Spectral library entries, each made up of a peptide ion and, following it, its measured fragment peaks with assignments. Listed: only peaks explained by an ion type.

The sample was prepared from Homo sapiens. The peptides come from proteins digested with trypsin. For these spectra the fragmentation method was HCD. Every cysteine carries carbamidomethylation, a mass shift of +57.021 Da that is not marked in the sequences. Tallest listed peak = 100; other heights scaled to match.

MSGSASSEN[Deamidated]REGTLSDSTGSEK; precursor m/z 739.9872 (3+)
(104.053,51.3) (Imm-M)
(129.102,5.7) (y1-18)
(130.086,4.5) (y1-17)
(145.061,3.8) (int SG)
(147.112,4.5) (y1)
(191.085,42.9) (a2)
(214.084,3.8) (int SGS-18)
(219.079,34.2) (b2)
(232.093,3.7) (int SGS)
(258.089,7.1) (b3-18)
(276.101,4.4) (b3)
(303.129,5.3) (int SGSA)
(335.136,3.5) (a4)
(345.121,3.4) (b4-18)
(363.134,4.9) (b4)
(420.206,5.0) (y4)
(608.281,17.2) (y6)
(683.823,17.5) (y13^2)
(733.981,16.2) (parent-18^3)
(805.851,14.0) (y15^2)
(810.345,13.4) (y8)
(849.377,37.1) (y16^2)
(884.379,4.9) (y17-17^2)
(892.890,93.1) (y17^2)
(928.413,32.8) (y18^2)
(928.910,53.2) (y18^2 iso1)
(962.918,4.8) (y19-18^2)
(971.916,19.9) (b20^2)
(991.426,15.0) (y20-18^2)
(1000.438,100.0) (y20^2)
(1034.945,24.6) (y21-18^2)
(1043.957,93.6) (y21^2)
Est. probability: 0.99